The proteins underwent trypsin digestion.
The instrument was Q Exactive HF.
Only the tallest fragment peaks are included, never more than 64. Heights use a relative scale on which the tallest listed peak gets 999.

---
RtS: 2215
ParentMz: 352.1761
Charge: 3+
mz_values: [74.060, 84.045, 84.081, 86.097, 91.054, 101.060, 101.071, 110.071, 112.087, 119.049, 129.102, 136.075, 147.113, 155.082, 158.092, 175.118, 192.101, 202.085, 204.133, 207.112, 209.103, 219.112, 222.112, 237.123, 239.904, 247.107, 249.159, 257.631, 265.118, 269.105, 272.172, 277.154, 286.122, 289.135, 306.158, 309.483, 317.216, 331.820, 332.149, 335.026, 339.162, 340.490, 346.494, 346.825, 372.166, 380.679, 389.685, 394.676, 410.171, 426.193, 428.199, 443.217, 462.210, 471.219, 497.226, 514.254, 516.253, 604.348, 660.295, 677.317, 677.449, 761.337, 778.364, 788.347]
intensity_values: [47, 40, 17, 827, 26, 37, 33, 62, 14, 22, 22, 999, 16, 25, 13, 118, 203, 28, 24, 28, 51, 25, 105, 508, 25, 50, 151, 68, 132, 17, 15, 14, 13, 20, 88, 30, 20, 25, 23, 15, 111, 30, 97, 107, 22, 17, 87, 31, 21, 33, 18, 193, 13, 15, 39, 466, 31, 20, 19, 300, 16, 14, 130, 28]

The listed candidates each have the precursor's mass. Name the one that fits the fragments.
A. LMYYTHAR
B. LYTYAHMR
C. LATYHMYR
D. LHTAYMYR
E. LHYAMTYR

(B)
Ion matches (b and y): 2 for A, 12 for B, 2 for C, 2 for D and 2 for E.

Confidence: very high, 99%
Peak annotations:
ion	m/z
immonium Y	136.08
immonium L/I	86.10
int. YT-CO	237.12
y4	514.25
y5	677.32
y3	443.22
a2	249.16
int. YT	265.12
y6	778.36
y1	175.12
y5^2+	339.16
y3^2+	222.11
y2	306.16
y6^2+	389.69
y4^2+	257.63
immonium H	110.07
int. AH	209.10
int. YT-H2O	247.11
immonium T	74.06
y4-NH3	497.23
y3-NH3	426.19
int. YAH	372.17
y2-NH3	289.14
y5-NH3	660.30
int. HM	269.11
y6-H2O^2+	380.68
y7^2+	471.22
y6-NH3	761.34
b2	277.15
immonium R-NH3	112.09
y1-NH3	158.09
y7-H2O^2+	462.21